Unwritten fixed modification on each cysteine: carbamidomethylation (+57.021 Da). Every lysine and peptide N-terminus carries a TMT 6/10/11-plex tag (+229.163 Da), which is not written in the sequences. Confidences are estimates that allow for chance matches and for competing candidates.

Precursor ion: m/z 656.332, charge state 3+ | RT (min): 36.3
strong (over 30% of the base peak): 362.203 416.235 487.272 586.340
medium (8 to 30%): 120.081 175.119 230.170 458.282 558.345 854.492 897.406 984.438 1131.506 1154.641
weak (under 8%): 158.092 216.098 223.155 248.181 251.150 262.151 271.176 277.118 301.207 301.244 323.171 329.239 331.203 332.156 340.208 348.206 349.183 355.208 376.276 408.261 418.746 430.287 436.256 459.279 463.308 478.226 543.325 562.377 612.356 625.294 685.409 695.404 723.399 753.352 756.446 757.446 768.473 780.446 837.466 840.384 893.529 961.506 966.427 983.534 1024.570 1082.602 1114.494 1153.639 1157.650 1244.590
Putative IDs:
  ADAVHLFSGSQFESSR, probability 99%
Modified residues: only the fixed ones
Elemental formula: C83[13C]4H132N23[15N]O28
Bonds covered: 15 of 15
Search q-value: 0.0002
Neutral mass: 1965.974 Da
Fragment matches: b4 at 586.340 | b3 at 487.272 | b5 2+ at 362.203 | b2 at 416.235 | cleaved tag at 230.170 | a4 at 558.345 | y9 at 984.438 | y10 at 1131.506 | y1 at 175.119 | y8 at 897.406 | imm. F at 120.081 | b5 at 723.399 | y3 at 349.183 | y11 at 1244.590 | a3 at 459.279 | y1-NH3 at 158.092 | y5 at 625.294 | internal HL-CO at 223.155 | a5 at 695.404 | internal HL at 251.150 | b6 2+ at 418.746 | b1 at 301.207 | y7 at 840.384 | y9-H2O at 966.427 | y4 at 478.226 | internal FE at 277.118 | y6 at 753.352 | y3-NH3 at 332.156 | internal SQ at 216.098 | y2 at 262.151
Probably mixed in: VEPGPALMLR [z=2] - b2 at 458.282 | b4 at 612.356 | b6 at 780.446 | y8 at 854.492 | b7 at 893.529 | y9 at 983.534 | b8 at 1024.570

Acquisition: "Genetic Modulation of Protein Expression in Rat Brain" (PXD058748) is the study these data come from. In terms of species, the sample is from Rattus norvegicus. The sample: material: whole brain. Proteins were subjected to digestion with trypsin. Fragment spectra were generated by HCD and measured on Orbitrap Fusion.